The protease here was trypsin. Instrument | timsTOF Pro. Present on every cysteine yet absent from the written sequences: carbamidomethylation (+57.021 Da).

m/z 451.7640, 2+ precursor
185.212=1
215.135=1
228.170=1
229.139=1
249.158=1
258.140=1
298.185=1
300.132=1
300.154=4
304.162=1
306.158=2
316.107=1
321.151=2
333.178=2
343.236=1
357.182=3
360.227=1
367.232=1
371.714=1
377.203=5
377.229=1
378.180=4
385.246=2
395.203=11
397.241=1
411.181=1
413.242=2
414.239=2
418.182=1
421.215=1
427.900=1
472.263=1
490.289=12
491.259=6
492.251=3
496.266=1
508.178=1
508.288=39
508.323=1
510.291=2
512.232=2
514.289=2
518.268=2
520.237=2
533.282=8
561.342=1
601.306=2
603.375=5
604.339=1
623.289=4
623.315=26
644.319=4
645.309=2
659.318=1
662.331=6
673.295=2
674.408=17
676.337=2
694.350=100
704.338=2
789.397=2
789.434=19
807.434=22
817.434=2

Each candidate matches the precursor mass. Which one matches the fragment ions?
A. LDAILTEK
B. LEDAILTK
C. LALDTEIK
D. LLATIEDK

LDAILTEK, listed as A. The number of matched b and y ions is 7 for A, 1 for B, 4 for C and 1 for D.

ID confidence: very strong, 99%
Labelled peaks:
y2-H2O	258.140
b3	300.154
y3	377.203
a4	385.246
b4	413.242
y4	490.289
b5-H2O	508.323
y5	603.375
y6	674.408
y7	789.434